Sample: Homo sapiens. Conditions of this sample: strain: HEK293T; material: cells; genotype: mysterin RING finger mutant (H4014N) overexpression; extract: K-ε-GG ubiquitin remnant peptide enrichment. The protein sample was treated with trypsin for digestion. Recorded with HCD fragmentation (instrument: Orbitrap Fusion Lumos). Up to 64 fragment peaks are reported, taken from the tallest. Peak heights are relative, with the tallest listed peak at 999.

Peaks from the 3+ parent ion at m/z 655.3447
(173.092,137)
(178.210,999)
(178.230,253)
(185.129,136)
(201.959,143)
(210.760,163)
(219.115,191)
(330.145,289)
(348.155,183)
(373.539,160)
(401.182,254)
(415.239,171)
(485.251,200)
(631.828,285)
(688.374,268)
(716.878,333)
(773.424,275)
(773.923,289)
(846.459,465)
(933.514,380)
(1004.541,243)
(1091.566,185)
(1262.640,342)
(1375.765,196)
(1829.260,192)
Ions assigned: 933.514 y8 | 1004.541 y9 | 1091.566 y10 | 1262.640 y13 | 631.828 y13^2 | 688.374 y14^2 | 716.878 y15^2 | 773.424 y16^2 | 348.155 b3 | 330.145 b3-H2O | 401.182 b4-H2O | 173.092 a2 | 185.129 internal AI | 773.923 y16^2 M+1
Interpretation: EAFAIGLGGGSASGK[GG]TTVAR
Chance of being right: 90%
Lower-ranked matches: none
Modified residues: a diglycine remnant of ubiquitin on K15
Molecular formula: C83H138N26O29
Theoretical neutral mass: 1963.0123 Da
Precursor mass error: -0.0 ppm
Matched intensity: 53%
Backbone bonds with an ion: 8 of 19
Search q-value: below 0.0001
Protein match: Uridine-cytidine kinase-like 1 (UCKL1, Q9NWZ5)
Position in protein: 97-116
Taxon: Homo sapiens
Stretches of unproven order: E1-F3, S13-R20